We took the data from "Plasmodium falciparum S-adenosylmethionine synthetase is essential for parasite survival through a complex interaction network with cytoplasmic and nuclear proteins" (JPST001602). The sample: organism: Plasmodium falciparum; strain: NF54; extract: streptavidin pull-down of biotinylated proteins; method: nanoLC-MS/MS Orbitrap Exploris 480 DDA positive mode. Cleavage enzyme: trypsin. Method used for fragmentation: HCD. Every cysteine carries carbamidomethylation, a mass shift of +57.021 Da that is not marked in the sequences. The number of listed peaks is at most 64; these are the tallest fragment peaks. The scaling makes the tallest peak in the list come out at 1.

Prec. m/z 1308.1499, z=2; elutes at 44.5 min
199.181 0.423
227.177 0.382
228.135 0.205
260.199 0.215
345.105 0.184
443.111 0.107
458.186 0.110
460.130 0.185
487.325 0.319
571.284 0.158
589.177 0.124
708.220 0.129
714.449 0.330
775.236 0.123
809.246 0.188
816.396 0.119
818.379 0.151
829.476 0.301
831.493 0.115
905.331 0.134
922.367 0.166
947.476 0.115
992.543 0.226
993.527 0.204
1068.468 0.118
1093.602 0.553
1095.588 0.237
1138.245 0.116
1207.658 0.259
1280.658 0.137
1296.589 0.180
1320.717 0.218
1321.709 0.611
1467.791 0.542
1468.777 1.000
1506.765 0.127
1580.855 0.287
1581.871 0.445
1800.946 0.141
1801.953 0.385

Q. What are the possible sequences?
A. IINDDDEGYIFNITYDNLNILK, near certain

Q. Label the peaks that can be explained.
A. 199.181 a2; 227.177 b2; 260.199 y2; 345.105 int. NDD; 458.186 int. INDD; 460.130 int. NDDD; 487.325 y4; 714.449 y6; 829.476 y7; 992.543 y8; 1093.602 y9; 1320.717 y11; 1467.791 y12; 1580.855 y13; 1581.871 y13 isotope; 1800.946 y15

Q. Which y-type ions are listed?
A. y2, y4, y6, y7, y8, y9, y11, y12, y13 and y15.

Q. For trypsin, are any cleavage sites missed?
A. The peptide contains none.

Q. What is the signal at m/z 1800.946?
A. The ion observed at m/z 1800.946 is y15. It represents the last 15 residues (GYIFNITYDNLNILK), charge 1+.

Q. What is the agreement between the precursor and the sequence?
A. The calculated m/z equals 1308.1474; accordingly, the error equals +1.9 ppm.